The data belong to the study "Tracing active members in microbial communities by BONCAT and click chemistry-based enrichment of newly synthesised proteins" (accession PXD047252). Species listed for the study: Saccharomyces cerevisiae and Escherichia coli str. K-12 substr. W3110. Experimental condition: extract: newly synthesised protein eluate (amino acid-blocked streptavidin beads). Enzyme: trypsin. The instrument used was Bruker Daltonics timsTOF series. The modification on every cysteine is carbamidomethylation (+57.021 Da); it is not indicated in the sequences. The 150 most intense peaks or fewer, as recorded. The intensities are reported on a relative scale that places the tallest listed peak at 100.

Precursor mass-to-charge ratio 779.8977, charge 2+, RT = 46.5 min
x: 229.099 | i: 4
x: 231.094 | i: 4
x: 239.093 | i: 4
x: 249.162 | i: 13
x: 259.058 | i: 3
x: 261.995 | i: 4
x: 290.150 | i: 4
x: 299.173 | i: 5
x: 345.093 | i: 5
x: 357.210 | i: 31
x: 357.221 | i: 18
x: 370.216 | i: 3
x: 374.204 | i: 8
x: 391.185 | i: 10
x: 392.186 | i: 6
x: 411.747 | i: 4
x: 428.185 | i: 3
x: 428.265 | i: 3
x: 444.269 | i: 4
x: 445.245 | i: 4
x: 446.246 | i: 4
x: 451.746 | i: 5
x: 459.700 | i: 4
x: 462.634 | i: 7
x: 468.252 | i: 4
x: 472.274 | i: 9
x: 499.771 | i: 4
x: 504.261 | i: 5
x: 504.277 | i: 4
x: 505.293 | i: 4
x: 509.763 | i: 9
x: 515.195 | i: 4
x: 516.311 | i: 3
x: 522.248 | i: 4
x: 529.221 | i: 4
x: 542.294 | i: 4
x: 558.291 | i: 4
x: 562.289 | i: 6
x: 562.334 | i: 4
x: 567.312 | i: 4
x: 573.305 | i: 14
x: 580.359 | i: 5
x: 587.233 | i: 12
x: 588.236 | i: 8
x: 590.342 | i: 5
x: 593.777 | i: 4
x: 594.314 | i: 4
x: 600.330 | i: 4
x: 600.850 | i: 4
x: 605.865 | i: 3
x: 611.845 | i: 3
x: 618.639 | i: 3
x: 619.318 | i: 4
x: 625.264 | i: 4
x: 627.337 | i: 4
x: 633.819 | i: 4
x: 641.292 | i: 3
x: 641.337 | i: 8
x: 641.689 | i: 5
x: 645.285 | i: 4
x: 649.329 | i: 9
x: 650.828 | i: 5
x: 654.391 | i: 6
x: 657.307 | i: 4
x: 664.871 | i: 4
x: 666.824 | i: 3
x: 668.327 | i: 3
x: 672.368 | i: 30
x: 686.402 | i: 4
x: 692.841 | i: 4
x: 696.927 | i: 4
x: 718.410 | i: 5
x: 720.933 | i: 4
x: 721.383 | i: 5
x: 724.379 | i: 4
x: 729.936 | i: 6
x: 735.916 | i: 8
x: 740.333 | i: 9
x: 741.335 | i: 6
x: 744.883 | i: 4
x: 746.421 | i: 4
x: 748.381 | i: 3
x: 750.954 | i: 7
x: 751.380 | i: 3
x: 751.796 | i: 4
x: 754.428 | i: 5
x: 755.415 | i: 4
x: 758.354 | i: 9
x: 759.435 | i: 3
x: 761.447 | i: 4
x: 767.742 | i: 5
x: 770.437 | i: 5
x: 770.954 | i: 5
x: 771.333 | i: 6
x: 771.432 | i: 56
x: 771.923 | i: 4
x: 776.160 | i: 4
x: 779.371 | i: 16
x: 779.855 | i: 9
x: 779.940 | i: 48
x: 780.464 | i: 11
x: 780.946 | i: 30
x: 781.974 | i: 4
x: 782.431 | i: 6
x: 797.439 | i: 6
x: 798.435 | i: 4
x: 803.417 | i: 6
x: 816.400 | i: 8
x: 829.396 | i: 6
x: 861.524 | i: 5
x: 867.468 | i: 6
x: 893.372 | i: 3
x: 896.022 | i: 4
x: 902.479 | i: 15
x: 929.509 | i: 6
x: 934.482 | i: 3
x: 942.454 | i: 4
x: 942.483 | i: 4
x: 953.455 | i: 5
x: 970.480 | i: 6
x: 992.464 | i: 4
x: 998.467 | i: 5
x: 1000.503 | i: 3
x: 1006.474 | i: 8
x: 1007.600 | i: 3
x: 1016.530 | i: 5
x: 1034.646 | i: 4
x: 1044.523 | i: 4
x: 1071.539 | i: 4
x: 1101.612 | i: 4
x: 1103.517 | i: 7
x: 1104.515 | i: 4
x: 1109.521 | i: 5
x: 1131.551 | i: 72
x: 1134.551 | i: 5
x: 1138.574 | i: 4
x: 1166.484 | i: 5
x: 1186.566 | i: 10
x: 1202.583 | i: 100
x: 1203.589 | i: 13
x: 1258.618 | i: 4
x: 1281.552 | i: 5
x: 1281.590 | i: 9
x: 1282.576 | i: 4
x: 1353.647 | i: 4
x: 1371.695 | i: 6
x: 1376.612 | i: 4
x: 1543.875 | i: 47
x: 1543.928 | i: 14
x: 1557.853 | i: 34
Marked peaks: 357.210 y4 | 374.204 int. PYI | 445.245 int. PYIA | 573.305 int. PYIAQ | 657.307 y7 | 672.368 b6 | 754.428 b7-17 | 771.333 y8-17 | 771.432 b7 | 902.479 b8 | 998.467 y10-17 | 1016.530 b9 | 1131.551 b10 | 1202.583 b11 | 1203.589 b11 iso1 | 1353.647 b13-17
First choice: VPYIAQVMNDAPAVA (medium, 80%)
Precursor neutral mass: 1557.781 Da